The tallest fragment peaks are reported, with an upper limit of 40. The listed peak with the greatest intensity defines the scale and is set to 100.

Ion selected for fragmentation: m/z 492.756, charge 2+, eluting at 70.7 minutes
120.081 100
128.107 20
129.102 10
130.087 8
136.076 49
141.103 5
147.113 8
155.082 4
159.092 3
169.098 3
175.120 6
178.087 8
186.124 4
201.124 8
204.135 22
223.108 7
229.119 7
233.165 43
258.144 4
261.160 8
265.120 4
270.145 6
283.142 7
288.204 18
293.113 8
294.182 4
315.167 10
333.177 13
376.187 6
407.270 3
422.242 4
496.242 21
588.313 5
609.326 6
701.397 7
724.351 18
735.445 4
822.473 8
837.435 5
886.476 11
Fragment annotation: [(147.113, "y1 +K"), (333.177, "y2 +E[Carbamidomethyl]"), (496.242, "y3 +Y"), (609.326, "y4 +I"), (724.351, "y5 +D"), (837.435, "y6 +L"), (261.160, "b2 +FL"), (376.187, "b3 +D"), (129.102, "y1-H2O"), (130.087, "y1-NH3"), (315.167, "y2-H2O"), (233.165, "a2"), (201.124, "internal LD-CO"), (229.119, "internal LD"), (120.081, "immonium F"), (136.076, "immonium Y")]
Peptide candidates:
#1 FLDIYE[Carbamidomethyl]K: 65%
#2 FLDIYEK[Carbamidomethyl]: 10%
#3 other: 25%
Precursor neutral mass: 983.497 Da

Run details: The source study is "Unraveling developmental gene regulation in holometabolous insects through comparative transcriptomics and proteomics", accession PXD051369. Derived from Bombyx mori. Recorded for this sample: material: whole animal; time: pupa, day 3 post-pupation; stage: pupa. The protease used was trypsin. MS/MS on Orbitrap Exploris 480, fragmentation by HCD.